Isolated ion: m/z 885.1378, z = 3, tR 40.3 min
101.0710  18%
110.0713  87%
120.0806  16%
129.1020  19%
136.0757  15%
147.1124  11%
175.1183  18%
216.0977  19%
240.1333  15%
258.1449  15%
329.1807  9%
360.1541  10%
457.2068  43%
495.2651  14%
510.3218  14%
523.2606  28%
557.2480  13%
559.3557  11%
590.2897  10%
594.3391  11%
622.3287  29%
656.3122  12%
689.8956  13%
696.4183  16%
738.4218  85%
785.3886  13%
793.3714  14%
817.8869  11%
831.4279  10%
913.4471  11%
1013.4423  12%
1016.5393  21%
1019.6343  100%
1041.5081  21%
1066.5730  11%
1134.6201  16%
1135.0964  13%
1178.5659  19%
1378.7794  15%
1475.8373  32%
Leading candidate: GSIQHVYGAQHPPFDPLLHGTLLR [almost certain]
Modifications: none; Elemental formula: C122H185N35O32; Calculated mass: 2652.3925 Da; Error: -0.3 ppm; Share of listed intensity explained: 80%; From protein: TBC1 domain family member 22A (TBC1D22A, Q8WUA7); Taxon: Homo sapiens; Stretches of unproven order: G1-I3, Q4-H5, G8-A9, P13-D15, P16-L18, G20-L23
Interpreted peaks: y(1)+ at 175.12 | y(5)+ at 559.36 | y(6)+ at 696.42 | y(9)+ at 1019.63 | y(9)++ at 510.32 | y(12)+ at 1378.78 | y(12)++ at 689.90 | y(13)+ at 1475.84 | y(13)++ at 738.42 | y(18)++ at 1016.54 | b(3)+ at 258.14 | b(5)+ at 523.26 | b(6)+ at 622.33 | b(7)+ at 785.39 | b(9)+ at 913.45 | b(10)+ at 1041.51 | b(11)+ at 1178.57 | b(15)++ at 817.89 | b(3)-H2O+ at 240.13 | a(5)+ at 495.27 | int. SIQ at 329.18 | int. PFD at 360.15 | int. PPFD at 457.21 | immonium Q at 101.07 | immonium H at 110.07 | immonium F at 120.08 | immonium Y at 136.08

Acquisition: The origin of the sample is Homo sapiens. Recorded for this sample: run type: fraction series; strain: HCCLM3; material: cells; health: hepatocellular carcinoma; method: Q Exactive, data-dependent LC-MS/MS. Fragmentation | HCD.